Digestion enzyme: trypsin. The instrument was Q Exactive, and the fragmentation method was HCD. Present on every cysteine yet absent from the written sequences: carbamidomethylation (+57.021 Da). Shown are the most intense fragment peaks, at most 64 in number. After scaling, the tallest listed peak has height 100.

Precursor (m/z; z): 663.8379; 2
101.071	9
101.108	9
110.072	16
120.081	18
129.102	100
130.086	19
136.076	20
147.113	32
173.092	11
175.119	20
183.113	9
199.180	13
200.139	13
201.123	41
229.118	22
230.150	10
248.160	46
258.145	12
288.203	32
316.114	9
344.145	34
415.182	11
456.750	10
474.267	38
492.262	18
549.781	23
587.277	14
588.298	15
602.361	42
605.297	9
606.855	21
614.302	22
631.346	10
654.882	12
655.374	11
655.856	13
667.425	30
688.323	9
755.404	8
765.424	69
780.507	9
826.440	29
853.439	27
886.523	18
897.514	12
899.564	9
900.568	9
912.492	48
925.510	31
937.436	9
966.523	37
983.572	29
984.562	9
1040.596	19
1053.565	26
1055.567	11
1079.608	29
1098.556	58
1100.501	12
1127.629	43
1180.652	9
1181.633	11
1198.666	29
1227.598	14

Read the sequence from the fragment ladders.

Taking the precursor at m/z 663.8379 with its charge of 2+, we get a neutral mass of 1325.661 Da.

The y-ion series, read from the C-terminus, with a start of 19.018 (water plus a proton):
y1 175.119: +156.101 = R
y2 288.203: +113.084 = L/I
y? 474.267: +186.064 = perhaps W, or A + D, or E + G (order unknown)
y? 602.361: +128.094 = K
y? 765.424: +163.063 = Y
y? 912.492: +147.068 = F
y? 1098.556: +186.064 = perhaps W, or A + D, or E + G (order unknown)
y? 1227.598: +129.042 = E
Gap between the last y ion and the whole peptide (MH+): 99.07 = V

For the b series, read from the N-terminus and start from a proton (1.007):
b2 229.118: +228.111 = perhaps D + L/I, or E + V, or M + P (order unknown)
b3 344.145: +115.027 = D
b4 415.182: +71.037 = A

Reading, N- to C-terminus: VEDAFYK{186.064}LR (unresolved stretches are given as masses). L stands for leucine or isoleucine, which have the same mass.

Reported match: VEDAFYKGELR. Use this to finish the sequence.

The gap of 186.064 is GE, calculated 186.064.
Whole peptide: calculated 1325.662 Da, measured 1325.661.

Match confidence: near certain
Peaks accounted for: 765.424 = y6; 1098.556 = y9; 912.492 = y7; 602.361 = y5; 201.123 = a2; 474.267 = y4; 344.145 = b3; 288.203 = y2; 549.781 = y9 2+; 229.118 = b2; 614.302 = y10 2+; 136.076 = immonium Y; 175.119 = y1; 120.081 = immonium F; 1227.598 = y10; 415.182 = b4; 456.750 = y7 2+; 605.297 = y10-H2O 2+; 316.114 = EDA internal; 101.108 = immonium K